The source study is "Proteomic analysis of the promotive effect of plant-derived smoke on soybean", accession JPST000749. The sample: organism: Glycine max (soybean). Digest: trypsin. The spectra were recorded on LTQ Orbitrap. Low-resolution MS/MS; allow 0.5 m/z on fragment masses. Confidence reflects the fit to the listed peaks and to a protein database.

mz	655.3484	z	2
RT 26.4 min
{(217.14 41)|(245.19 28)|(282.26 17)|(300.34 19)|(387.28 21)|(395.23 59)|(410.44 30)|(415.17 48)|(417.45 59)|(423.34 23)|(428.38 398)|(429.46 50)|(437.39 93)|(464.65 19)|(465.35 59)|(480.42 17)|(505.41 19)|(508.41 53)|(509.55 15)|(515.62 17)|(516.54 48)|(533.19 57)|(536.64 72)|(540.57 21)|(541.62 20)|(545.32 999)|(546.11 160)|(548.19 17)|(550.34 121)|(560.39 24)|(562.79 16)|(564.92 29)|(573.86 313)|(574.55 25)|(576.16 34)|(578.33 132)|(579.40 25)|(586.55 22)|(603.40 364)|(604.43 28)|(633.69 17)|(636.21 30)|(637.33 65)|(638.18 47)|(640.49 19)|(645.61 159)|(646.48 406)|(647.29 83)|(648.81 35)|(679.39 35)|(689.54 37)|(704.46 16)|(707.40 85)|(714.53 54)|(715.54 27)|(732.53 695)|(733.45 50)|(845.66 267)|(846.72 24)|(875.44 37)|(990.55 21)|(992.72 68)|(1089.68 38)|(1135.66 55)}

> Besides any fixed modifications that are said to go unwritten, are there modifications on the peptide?
No reportable modification.

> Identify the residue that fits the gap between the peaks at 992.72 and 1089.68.
The difference is 96.96, which corresponds to proline (P), residue mass 97.05.

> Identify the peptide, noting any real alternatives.
- YGPFIESVNKR - 99%

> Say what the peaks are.
y(3) at 417.45; y(4) at 516.54; y(5) at 603.40; y(6) at 732.53; y(7) at 845.66; y(7) 2+ at 423.34; y(8) at 992.72; y(9) at 1089.68; y(9) 2+ at 545.32; y(10) 2+ at 573.86; b(4) at 465.35; b(5) at 578.33; b(6) at 707.40; b(10) at 1135.66; y(5)-NH3 at 586.55; y(6)-H2O at 714.53; b(5)-H2O at 560.39; b(6)-H2O at 689.54; b(8)-H2O at 875.44; b(9)-NH3 at 990.55; a(4) at 437.39; a(5) at 550.34; parent-H2O 2+ at 646.48; b(5) isotope at 579.40; y(5) isotope at 604.43; y(6) isotope at 733.45; y(7) isotope at 846.72